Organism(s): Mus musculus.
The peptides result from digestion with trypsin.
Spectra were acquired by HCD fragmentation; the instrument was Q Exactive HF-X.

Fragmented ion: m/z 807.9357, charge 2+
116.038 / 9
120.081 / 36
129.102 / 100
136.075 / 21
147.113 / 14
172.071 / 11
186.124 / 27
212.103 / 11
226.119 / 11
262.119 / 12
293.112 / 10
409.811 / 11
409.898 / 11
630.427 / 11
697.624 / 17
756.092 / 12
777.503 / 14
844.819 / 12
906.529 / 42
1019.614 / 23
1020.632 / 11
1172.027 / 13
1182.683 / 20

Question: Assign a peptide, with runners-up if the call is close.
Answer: GNFNYIEFTRILK
Assignment confidence: near certain, 99%

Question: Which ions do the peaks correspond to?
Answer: 129.102 y1-H2O; 906.529 y7; 120.081 imm F; 1019.614 y8; 136.075 imm Y; 1182.683 y9; 777.503 y6; 147.113 y1; 262.119 int(NF); 172.071 b2; 630.427 y5

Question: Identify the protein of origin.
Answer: Myosin regulatory light chain 12B (Myl12b, Q3THE2), residues 152 to 164; the same sequence is also encoded elsewhere (other genes: 3).

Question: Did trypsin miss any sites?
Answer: The missed-cleavage count is 1, with no cut after R10.